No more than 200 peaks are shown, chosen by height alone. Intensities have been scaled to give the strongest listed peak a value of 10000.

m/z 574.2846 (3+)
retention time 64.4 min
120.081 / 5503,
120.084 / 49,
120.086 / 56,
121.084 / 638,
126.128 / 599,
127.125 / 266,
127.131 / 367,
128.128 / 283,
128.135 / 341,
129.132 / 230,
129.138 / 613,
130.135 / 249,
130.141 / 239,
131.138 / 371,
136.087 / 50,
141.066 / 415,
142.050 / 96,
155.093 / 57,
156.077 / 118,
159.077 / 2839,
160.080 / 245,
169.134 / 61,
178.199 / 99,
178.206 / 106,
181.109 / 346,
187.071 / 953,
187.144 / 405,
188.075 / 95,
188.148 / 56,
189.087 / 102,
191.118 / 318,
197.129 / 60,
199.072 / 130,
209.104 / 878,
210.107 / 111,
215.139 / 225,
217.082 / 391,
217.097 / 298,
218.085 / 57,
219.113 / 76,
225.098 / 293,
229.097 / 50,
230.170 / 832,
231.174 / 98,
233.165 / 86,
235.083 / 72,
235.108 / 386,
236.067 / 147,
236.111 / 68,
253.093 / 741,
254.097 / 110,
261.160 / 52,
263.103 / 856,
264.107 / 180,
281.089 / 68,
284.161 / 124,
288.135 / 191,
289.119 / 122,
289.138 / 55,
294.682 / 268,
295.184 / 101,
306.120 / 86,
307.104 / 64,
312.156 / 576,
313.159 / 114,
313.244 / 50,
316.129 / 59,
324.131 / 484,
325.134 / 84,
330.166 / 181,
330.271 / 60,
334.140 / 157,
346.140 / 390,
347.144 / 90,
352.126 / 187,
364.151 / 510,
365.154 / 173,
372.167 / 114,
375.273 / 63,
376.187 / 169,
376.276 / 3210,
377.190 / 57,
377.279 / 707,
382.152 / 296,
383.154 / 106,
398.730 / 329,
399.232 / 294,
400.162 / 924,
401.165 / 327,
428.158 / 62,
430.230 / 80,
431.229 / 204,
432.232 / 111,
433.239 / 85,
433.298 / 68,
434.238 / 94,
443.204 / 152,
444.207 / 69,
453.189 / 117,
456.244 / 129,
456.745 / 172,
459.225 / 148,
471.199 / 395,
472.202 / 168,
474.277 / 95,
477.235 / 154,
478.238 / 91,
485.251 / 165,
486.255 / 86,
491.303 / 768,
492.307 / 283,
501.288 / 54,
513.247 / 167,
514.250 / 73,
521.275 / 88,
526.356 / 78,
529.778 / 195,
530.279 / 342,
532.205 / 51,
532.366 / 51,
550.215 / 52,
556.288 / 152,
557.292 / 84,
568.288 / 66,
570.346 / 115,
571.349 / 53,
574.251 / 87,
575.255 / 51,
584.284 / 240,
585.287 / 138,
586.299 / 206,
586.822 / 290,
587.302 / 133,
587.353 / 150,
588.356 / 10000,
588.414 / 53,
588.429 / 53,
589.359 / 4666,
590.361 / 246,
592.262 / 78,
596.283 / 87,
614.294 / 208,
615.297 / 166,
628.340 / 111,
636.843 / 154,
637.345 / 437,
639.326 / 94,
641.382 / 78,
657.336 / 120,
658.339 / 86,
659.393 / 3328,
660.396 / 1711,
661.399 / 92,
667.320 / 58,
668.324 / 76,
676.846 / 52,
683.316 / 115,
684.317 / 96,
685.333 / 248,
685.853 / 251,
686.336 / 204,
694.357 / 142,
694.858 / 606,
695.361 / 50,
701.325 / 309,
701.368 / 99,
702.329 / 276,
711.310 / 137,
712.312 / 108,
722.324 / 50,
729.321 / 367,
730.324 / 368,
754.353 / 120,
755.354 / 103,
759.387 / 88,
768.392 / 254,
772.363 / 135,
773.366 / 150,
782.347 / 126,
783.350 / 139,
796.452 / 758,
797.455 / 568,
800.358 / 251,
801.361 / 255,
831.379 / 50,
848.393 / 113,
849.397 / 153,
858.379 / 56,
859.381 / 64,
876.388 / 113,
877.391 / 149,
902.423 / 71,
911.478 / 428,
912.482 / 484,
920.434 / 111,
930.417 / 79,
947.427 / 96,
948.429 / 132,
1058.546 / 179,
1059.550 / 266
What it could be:
1. DAFDTLFDHAPDK[TMT6plex]: high, 99%
PTMs: a TMT 6/10/11-plex tag on K13 | Monoisotopic mass: 1719.8307 Da | Mass error: +0.7 ppm | Explained intensity: 79% | Bonds covered: 11 of 12 | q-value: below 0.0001 | Measured neutral mass: 1719.832 Da | Residues the ladder does not order: D1-A2
Fragment assignments: 120.081 immonium F; 121.084 immonium F iso1; 126.128 reporter ion; 127.125 reporter ion; 127.131 reporter ion; 128.128 reporter ion; 128.135 reporter ion; 129.132 reporter ion; 129.138 reporter ion; 130.135 reporter ion; 130.141 reporter ion; 131.138 reporter ion; 159.077 a2; 160.080 a2 iso1; 181.109 internal HA-CO; 187.071 b2; 187.144 internal TL-CO; 188.075 b2 iso1; 188.148 internal TL-CO iso1; 189.087 internal DT-CO; 191.118 internal AF-CO; 197.129 internal TL-H2O; 199.072 internal DT-H2O; 209.104 internal HA; 210.107 internal HA iso1; 215.139 internal TL; 217.082 internal DT; 218.085 internal DT iso1; 219.113 internal AF; 225.098 internal DH-CO; 230.170 cleaved tag; 231.174 cleaved tag iso1; 233.165 internal LF-CO; 235.108 internal FD-CO; 236.111 internal FD-CO iso1; 253.093 internal DH; 254.097 internal DH iso1; 261.160 internal LF; 263.103 internal FD; 264.107 internal FD iso1; 294.682 y3++; 295.184 y3++ iso1; 312.156 internal DTL-H2O; 313.159 internal DTL-H2O iso1; 316.129 b3-H2O; 324.131 internal DHA; 325.134 internal DHA iso1; 330.166 internal DTL; 334.140 b3; 346.140 internal FDT-H2O; 347.144 internal FDT-H2O iso1; 364.151 internal FDT; 365.154 internal FDT iso1; 376.187 internal LFD; 376.276 y1; 377.190 internal LFD iso1; 377.279 y1 iso1; 398.730 y5++; 399.232 y5++ iso1; 400.162 internal FDH; 401.165 internal FDH iso1; 456.244 y6++; 471.199 internal FDHA; 472.202 internal FDHA iso1; 474.277 y2-NH3; 477.235 internal FDTL; 478.238 internal FDTL iso1; 491.303 y2; 492.307 y2 iso1; 513.247 internal LFDH; 514.250 internal LFDH iso1; 529.778 y7++; 532.205 b5-H2O; 550.215 b5; 570.346 y3-H2O; 571.349 y3-H2O iso1; 588.356 y3; 589.359 y3 iso1; 590.361 y3 iso2; 636.843 y9++; 641.382 y4-H2O; 659.393 y4; 660.396 y4 iso1; 661.399 y4 iso2; 694.357 y10++; 796.452 y5; 797.455 y5 iso1; 911.478 y6; 912.482 y6 iso1; 1058.546 y7

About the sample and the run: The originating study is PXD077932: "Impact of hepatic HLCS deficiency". The sample analysed here came from Mus musculus. Conditions of this sample: run type: fraction series; material: liver; genotype: Hlcs floxed; time: 24 h fasted; tmt mix: eGFP-injected control and iCre-injected Hlcs liver knockout; fraction: 20. Digested with trypsin. The fragmentation method was HCD, and the measurements were made on Orbitrap Fusion Lumos.